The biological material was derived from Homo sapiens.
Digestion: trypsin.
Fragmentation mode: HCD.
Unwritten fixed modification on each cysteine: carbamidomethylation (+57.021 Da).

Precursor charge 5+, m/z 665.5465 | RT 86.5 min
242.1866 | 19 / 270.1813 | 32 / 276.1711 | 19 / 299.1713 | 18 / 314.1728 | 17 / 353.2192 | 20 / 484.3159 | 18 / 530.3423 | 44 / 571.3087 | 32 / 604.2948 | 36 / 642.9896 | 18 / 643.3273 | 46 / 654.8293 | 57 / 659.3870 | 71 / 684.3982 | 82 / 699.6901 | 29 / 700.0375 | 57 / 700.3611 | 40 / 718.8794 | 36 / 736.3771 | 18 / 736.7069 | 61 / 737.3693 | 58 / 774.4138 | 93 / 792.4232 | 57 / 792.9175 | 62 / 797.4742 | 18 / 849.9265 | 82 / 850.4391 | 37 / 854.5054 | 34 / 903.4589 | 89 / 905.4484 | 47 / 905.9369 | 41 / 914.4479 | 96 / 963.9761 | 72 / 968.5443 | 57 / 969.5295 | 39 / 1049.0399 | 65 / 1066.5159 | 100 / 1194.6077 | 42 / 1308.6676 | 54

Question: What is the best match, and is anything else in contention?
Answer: LKLEAELGNMQGLVEDFKNKYEDEINKR [99%]

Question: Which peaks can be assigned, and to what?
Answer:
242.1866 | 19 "b2" / 270.1813 | 32 "internal GLV" / 276.1711 | 19 "internal FK" / 299.1713 | 18 "internal QGL" / 314.1728 | 17 "internal LEA" / 353.2192 | 20 "?" / 484.3159 | 18 "b4" / 530.3423 | 44 "y4" / 571.3087 | 32 "?" / 604.2948 | 36 "?" / 642.9896 | 18 "y15(3+)" / 643.3273 | 46 "?" / 654.8293 | 57 "y10(2+)" / 659.3870 | 71 "y5" / 684.3982 | 82 "b6" / 699.6901 | 29 "y17(3+)" / 700.0375 | 57 "?" / 700.3611 | 40 "?" / 718.8794 | 36 "y11(2+)" / 736.3771 | 18 "?" / 736.7069 | 61 "?" / 737.3693 | 58 "?" / 774.4138 | 93 "y6" / 792.4232 | 57 "y12(2+)" / 792.9175 | 62 "?" / 797.4742 | 18 "b7" / 849.9265 | 82 "y13(2+)" / 850.4391 | 37 "?" / 854.5054 | 34 "b8" / 903.4589 | 89 "y7" / 905.4484 | 47 "y14-18(2+)" / 905.9369 | 41 "y14-17(2+)" / 914.4479 | 96 "y14(2+)" / 963.9761 | 72 "y15(2+)" / 968.5443 | 57 "b9" / 969.5295 | 39 "?" / 1049.0399 | 65 "y17(2+)" / 1066.5159 | 100 "y8" / 1194.6077 | 42 "y9" / 1308.6676 | 54 "y10"

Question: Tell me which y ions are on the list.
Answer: y4, y5, y6, y7, y8, y9, y10, y11, y12, y13, y14, y15 and y17.

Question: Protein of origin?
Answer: Keratin, type II cytoskeletal 8 (KRT8, P05787), residues 159 to 186.